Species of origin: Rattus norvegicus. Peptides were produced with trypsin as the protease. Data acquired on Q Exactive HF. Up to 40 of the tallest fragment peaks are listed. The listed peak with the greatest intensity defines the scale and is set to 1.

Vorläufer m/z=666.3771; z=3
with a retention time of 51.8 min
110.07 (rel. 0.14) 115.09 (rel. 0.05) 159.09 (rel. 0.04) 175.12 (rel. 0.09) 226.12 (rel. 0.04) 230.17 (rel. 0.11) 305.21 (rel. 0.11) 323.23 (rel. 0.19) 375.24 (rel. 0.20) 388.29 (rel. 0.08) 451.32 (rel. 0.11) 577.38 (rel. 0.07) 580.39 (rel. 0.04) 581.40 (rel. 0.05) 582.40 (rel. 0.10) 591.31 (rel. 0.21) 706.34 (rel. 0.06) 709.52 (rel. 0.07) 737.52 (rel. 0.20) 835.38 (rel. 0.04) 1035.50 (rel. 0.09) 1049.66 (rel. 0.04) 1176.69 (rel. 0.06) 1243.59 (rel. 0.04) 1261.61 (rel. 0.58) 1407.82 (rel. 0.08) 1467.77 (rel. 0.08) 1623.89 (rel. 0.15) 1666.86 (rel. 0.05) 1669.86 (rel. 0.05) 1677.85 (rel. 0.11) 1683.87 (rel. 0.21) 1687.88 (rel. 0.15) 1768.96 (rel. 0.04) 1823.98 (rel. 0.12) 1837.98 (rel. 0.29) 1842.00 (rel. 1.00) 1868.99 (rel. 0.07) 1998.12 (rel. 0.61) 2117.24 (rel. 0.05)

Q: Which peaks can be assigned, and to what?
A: 175.12: y1; 305.21: tag ion; 375.24: y3; 591.31: y5; 706.34: y6; 709.52: a1; 737.52: b1; 835.38: y7; 1035.50: y9; 1049.66: b4

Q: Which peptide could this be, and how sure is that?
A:
1. [TMTpro]-K[TMTpro]PQSLEDTDLSR (confidence 0.99)

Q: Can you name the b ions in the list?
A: b1 and b4.

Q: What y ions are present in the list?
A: y1, y3, y5, y6, y7 and y9.

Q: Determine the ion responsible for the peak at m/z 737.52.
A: At m/z 737.52 the ion is b1, which denotes the first residue (K), charge 1+.